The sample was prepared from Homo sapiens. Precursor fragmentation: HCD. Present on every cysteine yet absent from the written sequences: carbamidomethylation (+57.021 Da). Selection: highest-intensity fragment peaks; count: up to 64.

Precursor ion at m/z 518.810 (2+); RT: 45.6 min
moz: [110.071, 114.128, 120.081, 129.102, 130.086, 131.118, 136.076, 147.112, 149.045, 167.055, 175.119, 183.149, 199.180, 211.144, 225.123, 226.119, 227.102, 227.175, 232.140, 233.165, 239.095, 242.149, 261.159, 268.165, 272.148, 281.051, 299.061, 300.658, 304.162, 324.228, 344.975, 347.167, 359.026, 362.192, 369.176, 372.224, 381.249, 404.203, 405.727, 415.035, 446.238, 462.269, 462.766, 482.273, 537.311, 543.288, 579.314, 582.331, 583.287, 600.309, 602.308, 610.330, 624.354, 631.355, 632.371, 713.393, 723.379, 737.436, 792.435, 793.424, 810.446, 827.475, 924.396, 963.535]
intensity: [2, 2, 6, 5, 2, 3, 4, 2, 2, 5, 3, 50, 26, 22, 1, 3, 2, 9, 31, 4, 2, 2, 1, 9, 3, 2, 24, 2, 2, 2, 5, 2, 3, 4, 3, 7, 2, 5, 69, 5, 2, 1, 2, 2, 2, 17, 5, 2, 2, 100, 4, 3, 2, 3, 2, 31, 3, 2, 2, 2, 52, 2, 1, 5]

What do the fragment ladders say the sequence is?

For precursor m/z 518.810 and charge 2+: neutral mass 1035.605 Da.

From a start of water plus a proton (19.018), the y ions read from the C-terminal end:
y1 175.119: +156.101 = R
y2 232.140: +57.021 = G
y3 347.167: +115.027 = D
y4 446.238: +99.071 = V
y5 543.288: +97.050 = P
y6 600.309: +57.021 = G
y7 713.393: +113.084 = L/I
y8 810.446: +97.053 = P
Gap between the last y ion and the whole peptide (MH+): 226.17 = a gap consistent with L/I + L/I

b ions in order from the N-terminus, measured from a proton (1.007):
b2 227.175: +226.168 = a gap consistent with L/I + L/I
b3 324.228: +97.053 = P

From these steps alone: <gap 226.168>PLGPVDGR. Each L may be isoleucine.

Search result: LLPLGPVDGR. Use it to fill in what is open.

226.168 Da is LL, whose residues add up to 226.168.
Its calculated mass is 1035.608 Da, and the precursor gives 1035.605.

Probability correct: 99%
Labelled peaks:
m/z 175.119: y1
m/z 183.149: internal LP-CO
m/z 199.180: a2
m/z 211.144: internal LP
m/z 227.175: b2
m/z 232.140: y2
m/z 268.165: internal PLG
m/z 272.148: y5 2+
m/z 300.658: y6 2+
m/z 324.228: b3
m/z 347.167: y3
m/z 369.176: internal GPVD
m/z 381.249: internal LPLG
m/z 405.727: y8 2+
m/z 446.238: y4
m/z 462.269: y9 2+
m/z 543.288: y5
m/z 579.314: internal PLGPVD
m/z 583.287: y6-NH3
m/z 600.309: y6
m/z 713.393: y7
m/z 792.435: y8-H2O
m/z 793.424: y8-NH3
m/z 810.446: y8